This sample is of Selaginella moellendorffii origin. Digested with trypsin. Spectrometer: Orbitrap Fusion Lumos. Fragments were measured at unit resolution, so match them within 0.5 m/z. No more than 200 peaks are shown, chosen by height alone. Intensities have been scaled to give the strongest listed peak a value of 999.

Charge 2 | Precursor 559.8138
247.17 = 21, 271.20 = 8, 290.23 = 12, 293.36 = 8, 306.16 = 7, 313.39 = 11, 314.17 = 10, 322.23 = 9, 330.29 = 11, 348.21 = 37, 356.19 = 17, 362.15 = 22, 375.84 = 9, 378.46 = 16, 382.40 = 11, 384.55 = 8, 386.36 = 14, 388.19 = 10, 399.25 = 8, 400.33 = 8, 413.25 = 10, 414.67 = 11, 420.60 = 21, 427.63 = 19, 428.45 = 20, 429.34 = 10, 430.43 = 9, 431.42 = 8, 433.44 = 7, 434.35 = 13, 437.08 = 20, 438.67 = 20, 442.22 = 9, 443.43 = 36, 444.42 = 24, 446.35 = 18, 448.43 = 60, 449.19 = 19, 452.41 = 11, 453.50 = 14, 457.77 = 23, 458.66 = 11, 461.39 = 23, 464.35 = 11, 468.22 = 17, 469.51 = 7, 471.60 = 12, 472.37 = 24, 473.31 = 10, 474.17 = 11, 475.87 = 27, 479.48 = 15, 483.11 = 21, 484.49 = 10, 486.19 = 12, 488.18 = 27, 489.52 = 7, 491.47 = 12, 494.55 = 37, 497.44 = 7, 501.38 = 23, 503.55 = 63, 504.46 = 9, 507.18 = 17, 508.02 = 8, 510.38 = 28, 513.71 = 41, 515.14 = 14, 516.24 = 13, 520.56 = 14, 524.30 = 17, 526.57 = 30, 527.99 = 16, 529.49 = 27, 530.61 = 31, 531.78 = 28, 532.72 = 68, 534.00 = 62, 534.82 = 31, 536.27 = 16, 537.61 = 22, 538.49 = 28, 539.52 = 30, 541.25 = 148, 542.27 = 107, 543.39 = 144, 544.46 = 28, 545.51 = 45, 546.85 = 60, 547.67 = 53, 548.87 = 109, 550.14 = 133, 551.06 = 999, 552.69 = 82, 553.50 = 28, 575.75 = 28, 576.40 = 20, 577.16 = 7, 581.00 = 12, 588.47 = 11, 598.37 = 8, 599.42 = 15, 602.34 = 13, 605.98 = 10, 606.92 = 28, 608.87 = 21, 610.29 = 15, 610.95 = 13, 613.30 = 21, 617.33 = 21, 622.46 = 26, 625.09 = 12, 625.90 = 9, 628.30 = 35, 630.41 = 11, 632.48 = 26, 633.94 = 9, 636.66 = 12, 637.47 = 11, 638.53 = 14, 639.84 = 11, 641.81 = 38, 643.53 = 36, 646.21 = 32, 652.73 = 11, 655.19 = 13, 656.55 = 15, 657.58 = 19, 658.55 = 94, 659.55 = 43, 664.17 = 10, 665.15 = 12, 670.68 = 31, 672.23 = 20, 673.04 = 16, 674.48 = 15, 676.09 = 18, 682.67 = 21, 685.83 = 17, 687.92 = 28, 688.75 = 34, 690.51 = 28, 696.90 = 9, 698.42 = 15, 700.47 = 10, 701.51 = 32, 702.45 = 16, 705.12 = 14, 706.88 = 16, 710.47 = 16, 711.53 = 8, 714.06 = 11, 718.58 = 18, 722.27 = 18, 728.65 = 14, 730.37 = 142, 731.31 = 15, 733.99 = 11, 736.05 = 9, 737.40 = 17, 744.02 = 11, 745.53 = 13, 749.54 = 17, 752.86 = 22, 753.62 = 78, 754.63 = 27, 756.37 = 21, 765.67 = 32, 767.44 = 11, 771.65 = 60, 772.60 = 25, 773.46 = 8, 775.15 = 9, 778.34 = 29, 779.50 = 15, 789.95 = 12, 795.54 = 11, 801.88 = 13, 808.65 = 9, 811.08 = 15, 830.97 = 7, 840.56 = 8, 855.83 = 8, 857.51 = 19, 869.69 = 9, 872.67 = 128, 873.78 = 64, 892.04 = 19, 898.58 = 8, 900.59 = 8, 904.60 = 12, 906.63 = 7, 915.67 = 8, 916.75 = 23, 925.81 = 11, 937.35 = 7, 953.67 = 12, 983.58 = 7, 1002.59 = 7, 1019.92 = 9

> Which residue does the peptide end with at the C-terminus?
That is arginine (R).

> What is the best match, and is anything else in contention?
VFTIDPVTAR, 99%

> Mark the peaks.
  247.17 b(2)
  348.21 b(3)
  443.43 b(4)-H2O
  461.39 b(4)
  543.39 y(5)
  544.46 y(5) M+1
  551.06 p-H2O++
  576.40 b(5)
  658.55 y(6)
  659.55 y(6) M+1
  753.62 y(7)-H2O
  771.65 y(7)
  872.67 y(8)